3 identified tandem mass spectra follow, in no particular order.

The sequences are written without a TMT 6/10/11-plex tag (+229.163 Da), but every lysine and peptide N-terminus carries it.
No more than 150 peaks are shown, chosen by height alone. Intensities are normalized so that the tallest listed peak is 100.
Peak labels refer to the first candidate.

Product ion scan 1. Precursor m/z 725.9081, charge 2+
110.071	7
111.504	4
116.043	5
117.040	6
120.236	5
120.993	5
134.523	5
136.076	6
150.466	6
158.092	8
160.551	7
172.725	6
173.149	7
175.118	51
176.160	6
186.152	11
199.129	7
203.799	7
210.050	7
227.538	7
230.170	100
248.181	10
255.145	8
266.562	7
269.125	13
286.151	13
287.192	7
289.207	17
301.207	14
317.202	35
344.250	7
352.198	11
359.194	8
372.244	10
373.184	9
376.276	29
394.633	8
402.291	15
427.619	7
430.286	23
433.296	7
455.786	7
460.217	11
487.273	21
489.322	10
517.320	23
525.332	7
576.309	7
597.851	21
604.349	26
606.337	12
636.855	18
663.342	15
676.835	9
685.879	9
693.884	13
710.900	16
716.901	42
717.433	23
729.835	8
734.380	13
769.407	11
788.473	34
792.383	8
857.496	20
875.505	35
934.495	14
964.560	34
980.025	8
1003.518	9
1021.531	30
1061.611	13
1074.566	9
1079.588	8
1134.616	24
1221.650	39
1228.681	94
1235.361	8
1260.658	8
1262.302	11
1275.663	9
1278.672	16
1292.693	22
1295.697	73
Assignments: 175.118 = y1 +R; 576.309 = y5; 663.342 = y6 +S; 734.380 = y7 +A; 934.495 = y9 +SL; 1021.531 = y10 +S; 1134.616 = y11 +L; 317.202 = b1 +S; 430.286 = b2 +L; 517.320 = b3 +S; 604.349 = b4 +S; 717.433 = b5 +L; 788.473 = b6 +A; 875.505 = b7 +S; 1061.611 = b9 +VS; 158.092 = y1-NH3; 286.151 = y2-NH3; 373.184 = y3-NH3; 460.217 = y4-NH3; 1003.518 = y10-H2O; 857.496 = b7-H2O; 289.207 = a1; 402.291 = a2; 489.322 = a3; 716.901 = precursor-H2O 2+; 359.194 = int SSLA; 230.170 = tag ion
Interpretation: SLSSLASVSSQR, probability 0.99
Chemical formula: C57[13C]4H108N17[15N]O22 | Intensity explained: 46%

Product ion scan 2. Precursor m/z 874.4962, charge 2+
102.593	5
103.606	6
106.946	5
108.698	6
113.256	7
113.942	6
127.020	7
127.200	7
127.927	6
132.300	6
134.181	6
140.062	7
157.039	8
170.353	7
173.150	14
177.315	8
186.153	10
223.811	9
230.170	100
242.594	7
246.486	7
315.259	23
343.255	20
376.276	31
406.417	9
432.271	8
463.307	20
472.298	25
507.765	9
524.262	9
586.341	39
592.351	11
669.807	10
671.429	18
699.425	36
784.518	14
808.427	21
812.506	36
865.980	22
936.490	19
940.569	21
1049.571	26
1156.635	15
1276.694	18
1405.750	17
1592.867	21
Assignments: 376.276 = y1 +K; 463.307 = y2 +S; 592.351 = y3 +E; 808.427 = y5 +SE; 936.490 = y6 +Q; 1049.571 = y7 +L; 1276.694 = y9 +NL; 1405.750 = y10 +E; 343.255 = b1 +I; 472.298 = b2 +E; 586.341 = b3 +N; 699.425 = b4 +L; 812.506 = b5 +L; 940.569 = b6 +Q; 1156.635 = b8 +SE; 315.259 = a1; 671.429 = a4; 784.518 = a5; 865.980 = precursor-NH3 2+; 230.170 = tag ion
Interpretation: IENLLQSEESK, probability 0.99
Chemical formula: C70[13C]8H132N16[15N]2O26 | Intensity explained: 72%

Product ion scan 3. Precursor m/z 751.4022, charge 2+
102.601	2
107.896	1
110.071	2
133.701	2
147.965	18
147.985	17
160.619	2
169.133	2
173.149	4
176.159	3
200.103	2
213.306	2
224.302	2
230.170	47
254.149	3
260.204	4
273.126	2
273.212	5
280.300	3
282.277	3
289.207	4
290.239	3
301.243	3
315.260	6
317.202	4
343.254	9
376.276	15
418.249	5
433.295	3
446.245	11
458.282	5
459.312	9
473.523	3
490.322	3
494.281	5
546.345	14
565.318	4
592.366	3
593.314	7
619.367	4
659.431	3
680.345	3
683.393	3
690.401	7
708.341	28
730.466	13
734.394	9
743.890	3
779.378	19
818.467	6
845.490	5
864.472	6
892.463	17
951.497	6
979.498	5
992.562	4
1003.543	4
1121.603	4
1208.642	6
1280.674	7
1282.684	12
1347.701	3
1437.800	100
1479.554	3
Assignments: 376.276 = y1 +K; 317.202 = b1 +S; 446.245 = b2 +E; 593.314 = b3 +F; 708.341 = b4 +D; 779.378 = b5 +A; 892.463 = b6 +I; 979.498 = b7 +S; 459.312 = y2-CH4SO; 546.345 = y3-CH4SO; 659.431 = y4-CH4SO; 730.466 = y5-CH4SO; 845.490 = y6-CH4SO; 992.562 = y7-CH4SO; 1121.603 = y8-CH4SO; 289.207 = a1; 418.249 = a2; 565.318 = a3; 680.345 = a4; 864.472 = a6; 951.497 = a7; 230.170 = tag ion
Interpretation: SEFDAISM[+15.9949]K, probability 0.99
Chemical formula: C60[13C]8H110N12[15N]2O21S | Intensity explained: 44%

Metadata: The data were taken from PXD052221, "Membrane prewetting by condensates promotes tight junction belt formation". The sample was taken from Canis lupus familiaris. Time-resolved APEX2 proximity proteomics of ZO-1 in MDCK-II cells after a calcium switch, to follow how tight junction composition changes during belt assembly. Samples are compared with the calcium-depleted state (time zero) using TMT10plex labelling. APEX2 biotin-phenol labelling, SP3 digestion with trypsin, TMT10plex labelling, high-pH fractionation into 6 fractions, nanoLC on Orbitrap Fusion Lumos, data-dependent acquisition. Enzyme used for proteolysis: trypsin. Spectra were acquired on Orbitrap Fusion Lumos.